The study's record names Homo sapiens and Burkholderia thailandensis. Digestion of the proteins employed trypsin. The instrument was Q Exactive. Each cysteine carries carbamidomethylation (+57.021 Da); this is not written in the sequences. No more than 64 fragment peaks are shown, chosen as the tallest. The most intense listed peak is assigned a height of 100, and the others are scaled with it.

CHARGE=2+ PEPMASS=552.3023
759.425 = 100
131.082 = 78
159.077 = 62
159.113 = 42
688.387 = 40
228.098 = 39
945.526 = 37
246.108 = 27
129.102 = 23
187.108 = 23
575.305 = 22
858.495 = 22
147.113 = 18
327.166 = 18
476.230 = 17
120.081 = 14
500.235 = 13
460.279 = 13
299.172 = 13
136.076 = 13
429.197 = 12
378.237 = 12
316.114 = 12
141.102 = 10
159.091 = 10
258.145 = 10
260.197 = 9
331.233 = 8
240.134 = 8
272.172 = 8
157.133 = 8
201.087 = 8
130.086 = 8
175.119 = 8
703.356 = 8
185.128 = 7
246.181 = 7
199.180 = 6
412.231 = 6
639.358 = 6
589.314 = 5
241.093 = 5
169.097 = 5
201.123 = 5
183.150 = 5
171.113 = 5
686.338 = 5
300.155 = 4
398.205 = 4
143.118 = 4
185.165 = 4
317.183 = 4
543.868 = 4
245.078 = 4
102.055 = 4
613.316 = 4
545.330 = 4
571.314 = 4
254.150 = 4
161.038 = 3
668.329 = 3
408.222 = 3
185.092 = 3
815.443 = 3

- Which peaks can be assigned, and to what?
  147.113 → y_1 +K
260.197 → y_2 +I
331.233 → y_3 +A
460.279 → y_4 +E
575.305 → y_5 +D
688.387 → y_6 +L
759.425 → y_7 +A
858.495 → y_8 +V
945.526 → y_9 +S
159.077 → b_2 +SA
246.108 → b_3 +S
129.102 → y_1-H2O
130.086 → y_1-NH3
228.098 → b_3-H2O
327.166 → b_4-H2O
398.205 → b_5-H2O
131.082 → a_2
143.118 → internal VA-CO
157.133 → internal AL-CO
159.113 → internal SV-CO
169.097 → internal SV-H2O
171.113 → internal VA
185.128 → internal AL
187.108 → internal SV
201.087 → internal EA
240.134 → internal ASV-H2O
245.078 → internal DE
258.145 → internal ASV
300.155 → internal ALD
316.114 → internal DEA
429.197 → internal ALDE
102.055 → Imm-E

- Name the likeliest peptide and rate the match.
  {"SASVALDEAIK": "99%"}

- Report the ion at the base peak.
  The signal at m/z 759.425 is annotated y_7: the last 7 residues (ALDEAIK), charge 1+.

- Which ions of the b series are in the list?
  b2 and b3.

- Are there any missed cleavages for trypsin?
  The peptide contains none.

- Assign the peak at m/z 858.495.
  The annotation at m/z 858.495 is y_8, which stands for the last 8 residues (VALDEAIK), charge 1+.